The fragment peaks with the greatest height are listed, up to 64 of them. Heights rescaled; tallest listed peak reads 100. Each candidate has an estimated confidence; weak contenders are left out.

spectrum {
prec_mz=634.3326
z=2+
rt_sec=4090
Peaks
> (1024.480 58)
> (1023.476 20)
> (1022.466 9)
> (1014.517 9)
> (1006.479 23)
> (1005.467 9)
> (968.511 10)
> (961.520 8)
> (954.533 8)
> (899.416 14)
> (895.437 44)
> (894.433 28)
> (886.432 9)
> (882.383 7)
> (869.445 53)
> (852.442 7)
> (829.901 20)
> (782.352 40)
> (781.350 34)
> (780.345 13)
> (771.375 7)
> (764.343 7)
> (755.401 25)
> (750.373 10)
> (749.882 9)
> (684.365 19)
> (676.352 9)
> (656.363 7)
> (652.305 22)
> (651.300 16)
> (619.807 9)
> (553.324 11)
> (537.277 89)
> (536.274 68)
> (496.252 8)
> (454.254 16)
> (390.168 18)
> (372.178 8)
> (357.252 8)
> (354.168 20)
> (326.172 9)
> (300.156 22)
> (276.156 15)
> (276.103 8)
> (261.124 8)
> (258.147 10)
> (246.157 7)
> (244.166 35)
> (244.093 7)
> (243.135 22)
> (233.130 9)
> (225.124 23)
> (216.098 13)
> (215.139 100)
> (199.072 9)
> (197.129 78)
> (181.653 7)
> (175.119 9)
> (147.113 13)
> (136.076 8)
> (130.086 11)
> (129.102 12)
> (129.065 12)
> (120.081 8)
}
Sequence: ADLVNAMVAHAR, 90%
Calculated mass: 1266.6503 Da
Mass error: +0.3 ppm
Explained intensity: 14%
Peak assignments:
175.119: y1+
246.157: y2+
454.254: y4+
553.324: y5+
684.365: y6+
755.401: y7+
869.445: y8+
968.511: y9+
300.156: b3+
Further peaks fit a co-eluting peptide: EIELEDPYEK, 2+, precursor 632.80. Ions: y1+ 147.113, b2+ 243.135, y2+ 276.156, b3+ 372.178, y4+ 536.274, y5+ 651.300, y6+ 780.345, y8+ 1022.466

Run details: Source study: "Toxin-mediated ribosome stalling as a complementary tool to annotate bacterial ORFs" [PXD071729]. The sample analysed here came from Mycobacterium tuberculosis H37Rv. Protease for the digest: trypsin. Mass spectrometer used: Orbitrap Eclipse.